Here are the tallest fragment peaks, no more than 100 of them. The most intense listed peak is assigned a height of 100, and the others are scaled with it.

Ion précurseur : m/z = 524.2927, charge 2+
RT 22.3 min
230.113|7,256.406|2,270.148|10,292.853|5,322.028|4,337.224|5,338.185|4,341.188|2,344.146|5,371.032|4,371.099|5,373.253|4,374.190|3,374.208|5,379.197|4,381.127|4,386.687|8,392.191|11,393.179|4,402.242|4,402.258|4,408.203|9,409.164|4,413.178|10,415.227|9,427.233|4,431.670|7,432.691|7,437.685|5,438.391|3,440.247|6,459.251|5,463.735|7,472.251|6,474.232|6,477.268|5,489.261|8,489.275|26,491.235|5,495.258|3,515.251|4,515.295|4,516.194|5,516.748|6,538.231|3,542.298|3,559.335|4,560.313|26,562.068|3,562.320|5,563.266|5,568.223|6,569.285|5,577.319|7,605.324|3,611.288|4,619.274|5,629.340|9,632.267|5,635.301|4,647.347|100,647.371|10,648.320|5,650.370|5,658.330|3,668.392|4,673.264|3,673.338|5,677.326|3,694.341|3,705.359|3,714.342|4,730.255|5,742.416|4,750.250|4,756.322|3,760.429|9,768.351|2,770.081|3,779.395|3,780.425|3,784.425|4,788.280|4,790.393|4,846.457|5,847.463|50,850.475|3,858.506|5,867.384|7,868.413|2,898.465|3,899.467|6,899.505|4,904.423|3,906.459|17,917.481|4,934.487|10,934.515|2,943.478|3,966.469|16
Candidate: LSSLSASQVR
P(correct): 0.99
Alternative assignments: nothing close
PTMs: none | Calculated mass: 1046.5720 Da | Bonds covered: 7 of 9 | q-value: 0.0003 | Organism: Caulobacter vibrioides | Order taken from the database: Q8-R10
Fragment ions: b(3)-H2O at 270.148 | y(3) at 402.242 | y(8)-H2O^2 at 415.227 | y(4)-NH3 at 472.251 | y(4) at 489.275 | prec-H2O^2 at 515.295 | y(5)-H2O at 542.298 | y(5) at 560.313 | y(6)-H2O at 629.340 | y(6) at 647.347 | y(7)-H2O at 742.416 | y(7) at 760.429 | y(8) at 847.463 | y(9)-NH3 at 917.481 | y(9) at 934.487

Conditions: Material from Caulobacter vibrioides NA1000 was analysed. Conditions of this sample: strain: NA1000; material: whole cells. The proteins had been digested by trypsin. The instrument used was timsTOF Pro.